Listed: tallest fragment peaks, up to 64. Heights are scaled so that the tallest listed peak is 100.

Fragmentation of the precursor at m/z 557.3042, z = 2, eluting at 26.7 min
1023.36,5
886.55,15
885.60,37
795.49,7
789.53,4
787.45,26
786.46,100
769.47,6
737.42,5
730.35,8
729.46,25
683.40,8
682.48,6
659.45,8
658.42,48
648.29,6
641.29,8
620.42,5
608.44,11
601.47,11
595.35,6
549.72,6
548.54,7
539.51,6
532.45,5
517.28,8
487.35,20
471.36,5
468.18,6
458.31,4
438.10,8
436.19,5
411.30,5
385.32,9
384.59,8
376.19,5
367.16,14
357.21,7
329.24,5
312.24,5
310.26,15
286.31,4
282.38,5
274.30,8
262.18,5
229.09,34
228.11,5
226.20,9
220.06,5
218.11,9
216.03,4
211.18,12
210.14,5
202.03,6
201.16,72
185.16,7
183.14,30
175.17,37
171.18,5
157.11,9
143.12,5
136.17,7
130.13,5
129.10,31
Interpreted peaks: 175.17 [y1 +R], 274.30 [y2 +V], 487.35 [y5 +GGV], 601.47 [y6 +N], 658.42 [y7 +G], 729.46 [y8 +A], 786.46 [y9 +G], 885.60 [y10 +V], 229.09 [b2 +EV], 385.32 [b4 +VG], 157.11 [y1-18], 641.29 [y7-17], 769.47 [y9-17], 211.18 [b2-18], 310.26 [b3-18], 367.16 [b4-18], 201.16 [a2], 357.21 [a4], 659.45 [y7 iso1], 730.35 [y8 iso1], 787.45 [y9 iso1], 886.55 [y10 iso1]
Candidates, best first:
- EVVGAGNGGVVR, probability 99%
Molecular formula: C46H80N16O16
Monoisotopic mass: 1112.5938 Da
Error: +0.0 ppm
Observed mass: 1112.594 Da

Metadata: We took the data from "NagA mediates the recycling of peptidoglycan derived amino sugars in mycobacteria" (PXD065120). Derived from Mycolicibacterium smegmatis. Sample conditions: material: whole cells; medium: Middlebrook 7H9; time: mid-exponential phase (OD600 0.8); genotype: wild type. The digest was prepared with trypsin. The peptides were measured on Orbitrap Fusion. Expect fragment mass errors of up to 0.5 m/z.